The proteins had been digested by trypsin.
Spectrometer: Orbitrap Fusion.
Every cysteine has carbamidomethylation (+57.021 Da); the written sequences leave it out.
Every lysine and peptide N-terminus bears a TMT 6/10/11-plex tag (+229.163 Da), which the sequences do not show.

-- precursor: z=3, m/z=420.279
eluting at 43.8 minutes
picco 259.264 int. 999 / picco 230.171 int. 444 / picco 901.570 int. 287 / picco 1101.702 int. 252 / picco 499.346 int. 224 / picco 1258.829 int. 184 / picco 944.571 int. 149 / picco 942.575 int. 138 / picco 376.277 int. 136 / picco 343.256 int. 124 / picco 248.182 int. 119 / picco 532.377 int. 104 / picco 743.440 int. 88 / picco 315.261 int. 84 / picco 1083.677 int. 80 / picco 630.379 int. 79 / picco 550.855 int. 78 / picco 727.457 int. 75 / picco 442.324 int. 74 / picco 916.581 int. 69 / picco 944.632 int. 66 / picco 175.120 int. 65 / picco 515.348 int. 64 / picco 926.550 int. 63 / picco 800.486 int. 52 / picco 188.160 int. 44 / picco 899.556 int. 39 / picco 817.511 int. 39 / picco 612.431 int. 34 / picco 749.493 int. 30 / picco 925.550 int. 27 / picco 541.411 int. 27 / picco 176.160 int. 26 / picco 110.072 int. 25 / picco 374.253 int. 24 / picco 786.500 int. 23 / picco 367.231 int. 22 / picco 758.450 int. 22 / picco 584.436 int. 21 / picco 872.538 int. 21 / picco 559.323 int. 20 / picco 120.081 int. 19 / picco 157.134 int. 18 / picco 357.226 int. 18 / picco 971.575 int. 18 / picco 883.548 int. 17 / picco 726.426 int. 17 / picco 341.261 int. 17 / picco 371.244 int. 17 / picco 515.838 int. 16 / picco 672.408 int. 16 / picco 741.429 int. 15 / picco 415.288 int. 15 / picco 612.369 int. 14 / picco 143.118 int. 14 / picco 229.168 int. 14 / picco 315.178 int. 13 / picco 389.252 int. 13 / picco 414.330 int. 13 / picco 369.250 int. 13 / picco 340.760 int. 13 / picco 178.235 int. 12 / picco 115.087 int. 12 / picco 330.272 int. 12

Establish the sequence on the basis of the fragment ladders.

With m/z 420.279 and charge 3+, the precursor has a neutral mass of 1257.815 Da.

The y-ion series, read from the C-terminus, with a start of 19.018 (water plus a proton):
y1 376.277: +357.259 = K(+229.16)
y2 532.377: +156.100 = R
y(n) 817.511: +285.134 = a gap (could be E + R, or V + W, in either order)
y(n) 916.581: +99.070 = V
The whole peptide (MH+) lies 342.24 above the last y ion, matching L/I with the terminal +229.16

b ladder as read from the N-terminus, with a proton (1.007) as the base:
b1 343.256: +342.249 = L/I with the terminal +229.16
b2 442.324: +99.068 = V
b3 499.346: +57.022 = G
b4 612.431: +113.085 = L/I
b5 727.457: +115.026 = D
End of the b ladder to MH+ - H2O: 513.35 = a gap (could be K(+229.16) + R, in either order)

The peptide comes out as LVGLDRK, calculated mass 1257.817 Da. The mass differences alone cannot distinguish L from I.

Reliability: 0.99
Annotation:
m/z 230.171: tag ion
m/z 499.346: b3
m/z 1258.829: parent
m/z 376.277: y1
m/z 343.256: b1
m/z 532.377: y2
m/z 315.261: a1
m/z 630.379: y3-NH3
m/z 727.457: b5
m/z 442.324: b2
m/z 916.581: y6
m/z 515.348: y2-NH3
m/z 800.486: y5-NH3
m/z 899.556: y6-NH3
m/z 817.511: y5
m/z 612.431: b4
m/z 584.436: a4
m/z 414.330: a2